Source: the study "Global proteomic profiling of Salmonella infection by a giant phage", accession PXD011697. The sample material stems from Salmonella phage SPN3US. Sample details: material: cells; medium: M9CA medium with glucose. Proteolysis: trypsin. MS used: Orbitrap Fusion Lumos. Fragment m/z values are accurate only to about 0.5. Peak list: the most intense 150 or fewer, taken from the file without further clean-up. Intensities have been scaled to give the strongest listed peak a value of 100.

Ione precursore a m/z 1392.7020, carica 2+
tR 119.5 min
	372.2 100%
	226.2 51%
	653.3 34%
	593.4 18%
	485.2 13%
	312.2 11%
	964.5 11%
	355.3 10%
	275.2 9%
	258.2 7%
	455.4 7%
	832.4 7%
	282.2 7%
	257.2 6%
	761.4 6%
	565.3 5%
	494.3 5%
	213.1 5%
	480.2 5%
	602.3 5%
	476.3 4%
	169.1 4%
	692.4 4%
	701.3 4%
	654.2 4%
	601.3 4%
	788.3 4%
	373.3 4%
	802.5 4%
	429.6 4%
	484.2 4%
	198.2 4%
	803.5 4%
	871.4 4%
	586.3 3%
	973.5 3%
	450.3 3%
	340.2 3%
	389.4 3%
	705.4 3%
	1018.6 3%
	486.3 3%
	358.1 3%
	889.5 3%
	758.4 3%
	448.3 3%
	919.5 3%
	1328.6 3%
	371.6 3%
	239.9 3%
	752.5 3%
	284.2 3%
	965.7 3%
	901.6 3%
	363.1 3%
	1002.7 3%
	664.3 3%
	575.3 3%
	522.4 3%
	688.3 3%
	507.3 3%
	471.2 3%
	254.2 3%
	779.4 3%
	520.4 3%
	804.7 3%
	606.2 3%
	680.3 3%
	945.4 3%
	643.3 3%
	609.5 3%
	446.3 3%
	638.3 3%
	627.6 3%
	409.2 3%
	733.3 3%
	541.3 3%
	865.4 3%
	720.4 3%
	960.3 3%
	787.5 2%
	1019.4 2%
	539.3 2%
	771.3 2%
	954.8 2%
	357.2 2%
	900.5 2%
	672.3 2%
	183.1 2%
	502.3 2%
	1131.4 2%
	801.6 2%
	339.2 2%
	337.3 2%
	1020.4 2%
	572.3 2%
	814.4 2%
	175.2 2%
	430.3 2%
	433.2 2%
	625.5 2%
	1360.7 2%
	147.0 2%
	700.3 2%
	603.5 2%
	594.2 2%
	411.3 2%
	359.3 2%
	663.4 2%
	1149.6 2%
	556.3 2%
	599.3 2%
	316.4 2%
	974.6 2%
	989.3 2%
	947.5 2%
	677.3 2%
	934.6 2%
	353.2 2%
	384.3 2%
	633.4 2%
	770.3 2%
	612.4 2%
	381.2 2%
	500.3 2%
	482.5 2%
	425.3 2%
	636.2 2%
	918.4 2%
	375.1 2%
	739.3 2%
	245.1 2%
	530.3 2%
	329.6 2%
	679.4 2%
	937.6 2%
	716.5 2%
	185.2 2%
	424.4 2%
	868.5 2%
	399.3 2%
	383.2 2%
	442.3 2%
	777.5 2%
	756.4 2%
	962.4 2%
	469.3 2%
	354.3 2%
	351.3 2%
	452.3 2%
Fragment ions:
* 147.0 = y1
* 275.2 = y2
* 372.2 = y3
* 485.2 = y4
* 556.3 = y5
* 653.3 = y6
* 752.5 = y7
* 964.5 = y9
* 471.2 = b4
* 586.3 = b5
* 733.3 = b6
* 832.4 = b7
* 889.5 = b8
* 1149.6 = b10
* 355.3 = y3-NH3
* 539.3 = y5-NH3
* 947.5 = y9-NH3
* 814.4 = b7-H2O
* 871.4 = b8-H2O
* 373.3 = y3+i
* 486.3 = y4+i
* 654.2 = y6+i
* 965.7 = y9+i
Suggested sequence: MPLEDFVGLFGM(ox)PALSVPDVPALPQQ (confidence 0.90)
Modified residues: oxidation on M12
Formula: C128H198N28O37S2
Mass error: -0.7 ppm
Intensity explained: 35%
Bonds covered: 14 of 25
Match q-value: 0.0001
Precursor neutral mass: 2783.389 Da
Order not fixed by the main ion series: M1-E4, L9-F10, G11-V17, P18-D19